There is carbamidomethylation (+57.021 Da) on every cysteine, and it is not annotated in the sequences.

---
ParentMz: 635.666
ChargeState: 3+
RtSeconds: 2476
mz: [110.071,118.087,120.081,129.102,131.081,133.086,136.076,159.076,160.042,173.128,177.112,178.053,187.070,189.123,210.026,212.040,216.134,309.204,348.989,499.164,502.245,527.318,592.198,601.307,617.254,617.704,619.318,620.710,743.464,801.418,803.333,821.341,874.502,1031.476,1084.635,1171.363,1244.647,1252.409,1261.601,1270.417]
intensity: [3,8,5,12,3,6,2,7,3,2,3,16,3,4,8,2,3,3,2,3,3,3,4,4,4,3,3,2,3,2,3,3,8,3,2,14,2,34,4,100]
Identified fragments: y1+ 118.087, a2+ 131.081, b2+ 159.076, y2+ 189.123, y7+ 743.464, b15++ 801.418, b8-H2O+ 803.333, b8+ 821.341, y8+ 874.502, b10+ 1031.476, y10+ 1084.635, b12+ 1261.601
Top candidate: TGTGESKCPLMVKVLDAV (90%)
Mods: only the fixed ones
Calculated mass: 1903.9747 Da
Intensity explained: 16%
Taxon: Homo sapiens
Stretches of unproven order: T1-G2, T3-C8, P9-L10, K13-L15

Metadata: Species of origin: Homo sapiens. Sample details: material: serum. These are peptides measured without any protease digest. The instrument was Q Exactive.